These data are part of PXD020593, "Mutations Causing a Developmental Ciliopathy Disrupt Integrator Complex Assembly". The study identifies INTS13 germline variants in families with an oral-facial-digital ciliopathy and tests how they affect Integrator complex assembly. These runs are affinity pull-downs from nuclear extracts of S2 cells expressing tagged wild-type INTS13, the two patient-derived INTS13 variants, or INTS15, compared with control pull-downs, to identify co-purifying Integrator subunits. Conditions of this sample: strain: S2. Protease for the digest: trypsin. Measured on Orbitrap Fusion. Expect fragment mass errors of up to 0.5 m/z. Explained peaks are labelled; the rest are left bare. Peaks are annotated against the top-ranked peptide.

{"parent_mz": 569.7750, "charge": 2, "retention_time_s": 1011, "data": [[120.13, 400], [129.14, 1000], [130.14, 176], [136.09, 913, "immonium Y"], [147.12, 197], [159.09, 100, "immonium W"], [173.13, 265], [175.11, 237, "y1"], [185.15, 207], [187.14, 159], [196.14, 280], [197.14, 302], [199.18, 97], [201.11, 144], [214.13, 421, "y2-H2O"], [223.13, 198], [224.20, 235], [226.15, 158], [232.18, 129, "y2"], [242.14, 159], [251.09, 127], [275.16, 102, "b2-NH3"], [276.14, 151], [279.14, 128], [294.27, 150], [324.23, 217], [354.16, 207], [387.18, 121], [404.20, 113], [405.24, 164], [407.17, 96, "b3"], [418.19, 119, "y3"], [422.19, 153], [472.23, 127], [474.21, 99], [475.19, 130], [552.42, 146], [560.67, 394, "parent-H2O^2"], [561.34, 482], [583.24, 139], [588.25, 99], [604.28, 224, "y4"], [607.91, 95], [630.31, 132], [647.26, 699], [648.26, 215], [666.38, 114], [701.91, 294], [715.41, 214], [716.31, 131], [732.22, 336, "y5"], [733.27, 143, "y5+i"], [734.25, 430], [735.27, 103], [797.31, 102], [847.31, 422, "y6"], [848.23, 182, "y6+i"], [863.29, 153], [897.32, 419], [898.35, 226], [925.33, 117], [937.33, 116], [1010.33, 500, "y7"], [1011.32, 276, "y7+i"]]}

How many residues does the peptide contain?
The peptide has 8 residues.

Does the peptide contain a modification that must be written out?
Negative.

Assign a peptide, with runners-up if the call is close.
- KYDQWWGR: almost certain

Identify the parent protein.
RE01730p (Swim, Q7JWQ7, Drosophila melanogaster), residues 148 to 155.

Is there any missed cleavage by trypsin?
1 skipped, after K1.

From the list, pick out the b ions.
b3.